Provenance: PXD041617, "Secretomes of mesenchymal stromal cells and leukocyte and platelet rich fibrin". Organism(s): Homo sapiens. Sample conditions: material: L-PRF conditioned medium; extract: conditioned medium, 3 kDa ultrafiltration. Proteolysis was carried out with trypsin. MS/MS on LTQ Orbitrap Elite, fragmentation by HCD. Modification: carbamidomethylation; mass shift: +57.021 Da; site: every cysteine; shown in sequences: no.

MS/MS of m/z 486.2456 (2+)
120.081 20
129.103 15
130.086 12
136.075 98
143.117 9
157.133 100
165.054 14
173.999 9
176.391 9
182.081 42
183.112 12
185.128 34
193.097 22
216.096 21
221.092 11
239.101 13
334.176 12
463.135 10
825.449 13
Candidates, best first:
#1 AIGYLNTGY - likely, 65%
Measured neutral mass: 970.477 Da
Fragment assignments: Imm-Y at 136.075, a2 at 157.133, y1 at 182.081, b2 at 185.128, int. NT at 216.096, y2-H2O at 221.092, y2 at 239.101, int. IGY at 334.176